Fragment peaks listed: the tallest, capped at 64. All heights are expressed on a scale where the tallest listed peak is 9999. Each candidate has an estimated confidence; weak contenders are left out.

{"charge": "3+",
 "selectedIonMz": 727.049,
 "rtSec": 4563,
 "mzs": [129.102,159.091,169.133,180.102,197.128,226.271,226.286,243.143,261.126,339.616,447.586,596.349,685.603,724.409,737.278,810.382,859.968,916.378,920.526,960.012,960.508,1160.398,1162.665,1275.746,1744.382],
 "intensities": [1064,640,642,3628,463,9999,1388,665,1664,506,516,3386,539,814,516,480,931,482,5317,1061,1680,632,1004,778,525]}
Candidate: LM(ox)AEGAEWLNKPVQPPGLGR
Chance of being right: 90%
Modifications: oxidation on M2
Chemical formula: C97H155N27O28S
Explained intensity: 45%
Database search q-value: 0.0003
Source protein: acetyl-CoA carboxytransferase (CHLRE_12g519100v5, A8J646)
Protein positions: 436-455
Species: Chlamydomonas reinhardtii
Residues whose order the peaks leave open: L1-M2, A3-E4, G5-W8, N10-K11, P12-V13, P15-R20
Fragment annotation: immonium W 159.091, b2-64 197.128, b2 261.126, y6 596.349, y7 724.409, y16^2+ 859.968, y9 920.526, y18^2+ 960.012, y18^2+ isotope 960.508, y11 1162.665, y12 1275.746

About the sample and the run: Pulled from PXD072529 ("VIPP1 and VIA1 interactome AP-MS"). Species in the dataset: Synechocystis sp. PCC 6803 and Chlamydomonas reinhardtii. Sample conditions: extract: co-immunoprecipitation eluate, in-gel trypsin digest. Protein cleavage by trypsin. The experiment used HCD for fragmentation.